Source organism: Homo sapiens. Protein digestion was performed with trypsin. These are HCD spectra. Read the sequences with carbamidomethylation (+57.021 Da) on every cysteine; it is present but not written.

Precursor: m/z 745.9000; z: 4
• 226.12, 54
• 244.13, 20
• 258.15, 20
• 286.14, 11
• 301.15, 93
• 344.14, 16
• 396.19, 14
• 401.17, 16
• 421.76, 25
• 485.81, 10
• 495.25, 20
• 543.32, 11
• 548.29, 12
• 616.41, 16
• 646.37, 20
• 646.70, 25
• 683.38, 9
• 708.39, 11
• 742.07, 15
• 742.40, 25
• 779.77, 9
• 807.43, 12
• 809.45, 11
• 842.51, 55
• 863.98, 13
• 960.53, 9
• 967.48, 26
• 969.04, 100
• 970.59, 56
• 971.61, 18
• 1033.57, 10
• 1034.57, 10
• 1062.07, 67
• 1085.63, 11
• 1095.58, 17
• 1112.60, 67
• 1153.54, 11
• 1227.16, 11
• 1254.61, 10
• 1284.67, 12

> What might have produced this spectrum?
[+43.0058]-TVGIDDLTGEPLIQREDDKPETVIKR
Match confidence: probable
Other possibilities: n/a

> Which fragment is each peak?
| m/z | ion |
|---|---|
| 616.41 | y5 |
| 842.51 | y7 +PE |
| 421.76 | y7^2 |
| 970.59 | y8 +K |
| 485.81 | y8^2 |
| 1085.63 | y9 +D |
| 543.32 | y9^2 |
| 807.43 | y13^2 |
| 863.98 | y14^2 +I |
| 969.04 | y16^2 +PL |
| 646.37 | y16^3 |
| 1033.57 | y17^2 +E |
| 1062.07 | y18^2 +G |
| 708.39 | y18^3 |
| 1112.60 | y19^2 +T |
| 742.07 | y19^3 |
| 779.77 | y20^3 +L |
| 244.13 | b2 +[+43.0058]-TV |
| 301.15 | b3 +G |
| 1254.61 | b12 |
| 960.53 | y16-17^2 |
| 226.12 | b2-18 |
| 286.14 | int(GID) |
| 344.14 | int(IDD) |
| 401.17 | int(GIDD) |
| 742.40 | y19^3 isotope |

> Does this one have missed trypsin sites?
2 altogether: after R15 and K25.